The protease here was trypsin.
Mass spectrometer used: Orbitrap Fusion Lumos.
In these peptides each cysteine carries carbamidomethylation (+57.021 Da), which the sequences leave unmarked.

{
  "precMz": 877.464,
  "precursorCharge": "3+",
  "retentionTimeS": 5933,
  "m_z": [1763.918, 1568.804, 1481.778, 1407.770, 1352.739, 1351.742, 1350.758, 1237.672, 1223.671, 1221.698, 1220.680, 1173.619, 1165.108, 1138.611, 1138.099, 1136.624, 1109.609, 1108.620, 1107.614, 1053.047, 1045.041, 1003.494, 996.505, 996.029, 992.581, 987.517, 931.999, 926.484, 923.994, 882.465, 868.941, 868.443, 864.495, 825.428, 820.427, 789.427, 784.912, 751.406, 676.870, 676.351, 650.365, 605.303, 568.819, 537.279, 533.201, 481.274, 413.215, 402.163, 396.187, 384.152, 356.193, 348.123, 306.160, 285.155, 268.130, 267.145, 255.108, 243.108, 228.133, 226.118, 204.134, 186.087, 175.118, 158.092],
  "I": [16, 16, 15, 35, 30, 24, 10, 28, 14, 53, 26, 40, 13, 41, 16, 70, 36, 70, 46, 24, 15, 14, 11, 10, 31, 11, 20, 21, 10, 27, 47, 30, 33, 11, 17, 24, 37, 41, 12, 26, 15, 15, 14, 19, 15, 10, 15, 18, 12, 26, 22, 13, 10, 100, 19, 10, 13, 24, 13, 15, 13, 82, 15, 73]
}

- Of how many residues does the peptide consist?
  Its length is 25 residues.

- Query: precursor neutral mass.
  With 1.00728 as the proton mass, (m/z − 1.00728) × 3 = 2629.370 Da.

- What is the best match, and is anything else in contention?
  NAVAGLNQVNNQGLTPLHLACQLGK
Est. probability: 99%
Also possible: none found

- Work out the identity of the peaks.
  158.092  a2
186.087  b2
204.134  y2
228.133  internal-LN
243.108  internal-NQ
267.145  b3-H2O
268.130  b3-NH3
285.155  b3
356.193  b4
396.187  b5-NH3
413.215  b5
568.819  y10 2+
605.303  y5
676.351  y6
789.427  y7
882.465  y16 2+
926.484  y8
931.999  y17 2+
987.517  y18-NH3 2+
996.029  y18 2+
1053.047  y19 2+
1136.624  y10
1138.099  y21 2+
1138.611  y21 2+ 13C
1165.108  y22-NH3 2+
1173.619  y22 2+
1237.672  y11
1350.758  y12
1407.770  y13
1763.918  y16
Likely co-fragmented peptide: NASEMIDKLTLTFNR, charge 2, m/z 876.95; its peaks: y1 175.118, b4 402.163, b5 533.201, y4 537.279, y5 650.365, y6 751.406, y7 864.495, y8 992.581, y9 1107.614, y11 1351.742